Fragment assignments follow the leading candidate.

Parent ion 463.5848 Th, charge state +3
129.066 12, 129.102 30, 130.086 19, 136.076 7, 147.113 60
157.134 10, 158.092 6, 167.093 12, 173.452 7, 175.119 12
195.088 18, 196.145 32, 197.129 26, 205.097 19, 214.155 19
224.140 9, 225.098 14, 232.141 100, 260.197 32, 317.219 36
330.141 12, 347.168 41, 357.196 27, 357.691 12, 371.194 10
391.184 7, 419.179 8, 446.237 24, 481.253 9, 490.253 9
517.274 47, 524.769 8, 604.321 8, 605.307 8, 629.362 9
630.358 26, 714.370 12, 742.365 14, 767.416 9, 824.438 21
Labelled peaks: y2 at 232.141, y5 at 517.274, y3 at 347.168, y6 at 630.358, y4 at 446.237, y8 at 824.438, a2 at 214.155, int HG at 195.088, b7-17 at 742.365, int SH at 225.098, y1 at 175.119, int HG-28 at 167.093, y3-17 at 330.141, b7-18^2+ at 371.194, y7 at 767.416, y9^2+ at 481.253, b2-18 at 224.140, b6-17 at 605.307, b6-18 at 604.321, int SHGH at 419.179, y10^2+ at 524.769, y1-17 at 158.092
Ranking: {"QIVSHGHIAVN(+0.98)GR": "99%"}
PTMs: deamidation on N11; Molecular formula: C59H97N21O18; Error: +0.4 ppm; Intensity explained: 54%; Cleavages seen: 10 of 12; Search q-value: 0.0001; Observed mass: 1387.733 Da; Stretches of unproven order: Q1-V3

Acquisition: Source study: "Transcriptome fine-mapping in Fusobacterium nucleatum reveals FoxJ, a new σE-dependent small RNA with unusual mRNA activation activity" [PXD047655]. The biological material was derived from Fusobacterium nucleatum subsp. nucleatum ATCC 23726. Experimental condition: strain: ATCC 23726; material: cells; genome: NZ_CP028109.1. Peptides were generated by digestion with trypsin. Run on Orbitrap Fusion, fragmented with HCD.